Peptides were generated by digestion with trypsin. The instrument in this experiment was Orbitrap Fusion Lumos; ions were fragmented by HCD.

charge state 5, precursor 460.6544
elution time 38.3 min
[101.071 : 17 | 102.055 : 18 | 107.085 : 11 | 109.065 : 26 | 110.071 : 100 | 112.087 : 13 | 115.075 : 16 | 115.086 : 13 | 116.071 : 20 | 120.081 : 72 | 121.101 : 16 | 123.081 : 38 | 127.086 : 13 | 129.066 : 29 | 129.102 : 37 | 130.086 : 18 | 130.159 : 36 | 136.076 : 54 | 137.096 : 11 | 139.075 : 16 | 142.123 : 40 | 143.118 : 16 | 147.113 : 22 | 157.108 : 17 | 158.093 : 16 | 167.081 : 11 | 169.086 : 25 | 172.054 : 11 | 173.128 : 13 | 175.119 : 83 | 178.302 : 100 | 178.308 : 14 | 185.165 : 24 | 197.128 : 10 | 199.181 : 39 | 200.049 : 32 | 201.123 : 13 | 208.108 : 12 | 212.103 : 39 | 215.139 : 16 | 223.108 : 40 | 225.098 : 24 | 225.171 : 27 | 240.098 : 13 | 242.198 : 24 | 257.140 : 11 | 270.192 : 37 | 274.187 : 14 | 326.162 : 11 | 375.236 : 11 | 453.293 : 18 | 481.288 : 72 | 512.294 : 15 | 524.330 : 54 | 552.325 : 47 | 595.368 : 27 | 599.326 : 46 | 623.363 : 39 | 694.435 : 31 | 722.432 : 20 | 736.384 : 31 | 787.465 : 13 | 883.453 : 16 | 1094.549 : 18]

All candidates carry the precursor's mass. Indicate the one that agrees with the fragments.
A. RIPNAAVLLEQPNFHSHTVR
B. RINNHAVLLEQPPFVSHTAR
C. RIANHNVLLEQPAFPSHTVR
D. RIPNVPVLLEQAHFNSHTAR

A. Match counts for b and y ions: 13 for A, 2 for B, 6 for C and 3 for D.

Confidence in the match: 0.99
Annotated peaks: immonium Q = 101.071 | immonium E = 102.055 | immonium H = 110.071 | immonium R-NH3 = 112.087 | immonium F = 120.081 | b2-NH3^2 = 127.086 | y1-H2O = 157.108 | y1-NH3 = 158.093 | y1 = 175.119 | a2 = 242.198 | b2 = 270.192 | y2 = 274.187 | y3 = 375.236 | a4 = 453.293 | b4 = 481.288 | y4 = 512.294 | a5 = 524.330 | b5 = 552.325 | a6 = 595.368 | y5 = 599.326 | b6 = 623.363 | a7 = 694.435 | b7 = 722.432 | y6 = 736.384 | y7 = 883.453 | y9 = 1094.549